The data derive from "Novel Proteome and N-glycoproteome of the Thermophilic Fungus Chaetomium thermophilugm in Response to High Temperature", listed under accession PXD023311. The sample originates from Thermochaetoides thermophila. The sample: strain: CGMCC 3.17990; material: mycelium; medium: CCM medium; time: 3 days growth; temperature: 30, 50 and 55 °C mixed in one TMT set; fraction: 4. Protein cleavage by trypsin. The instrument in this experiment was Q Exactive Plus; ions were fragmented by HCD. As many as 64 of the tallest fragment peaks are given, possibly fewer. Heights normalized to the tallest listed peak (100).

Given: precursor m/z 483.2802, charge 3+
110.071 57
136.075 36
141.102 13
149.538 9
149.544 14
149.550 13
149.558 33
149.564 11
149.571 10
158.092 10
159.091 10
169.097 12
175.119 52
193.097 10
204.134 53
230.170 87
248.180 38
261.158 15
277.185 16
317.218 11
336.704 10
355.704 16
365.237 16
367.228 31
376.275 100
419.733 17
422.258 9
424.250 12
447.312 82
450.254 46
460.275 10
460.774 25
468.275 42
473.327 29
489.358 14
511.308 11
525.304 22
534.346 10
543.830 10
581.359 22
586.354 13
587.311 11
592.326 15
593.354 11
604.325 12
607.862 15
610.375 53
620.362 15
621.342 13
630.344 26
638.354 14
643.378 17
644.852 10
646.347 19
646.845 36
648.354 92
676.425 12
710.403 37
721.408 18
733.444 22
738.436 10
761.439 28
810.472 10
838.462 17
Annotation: 376.28 is y1 +K[+229.1629], 447.31 is y2 +A, 610.38 is y3 +Y, 738.44 is y4 +Q, 367.23 is b1 +[+229.1629]-H, 468.28 is b2 +T, 581.36 is b3 +L, 710.40 is b4 +E, 355.70 is b4++, 838.46 is b5 +Q, 419.73 is b5++, 593.35 is y3-NH3, 721.41 is y4-NH3, 110.07 is immonium H, 136.08 is immonium Y, 230.17 is whole tag
Plausible peptides: {"[+229.1629]-HTLEQYAK[+229.1629]": "confident, 99%"}
Modified residues: a TMT 6/10/11-plex tag on the N-terminus and a TMT 6/10/11-plex tag on K8
Mass error: -3.4 ppm
Cleavages seen: 7 of 7
Species: Chaetomium thermophilum
Order taken from the database: none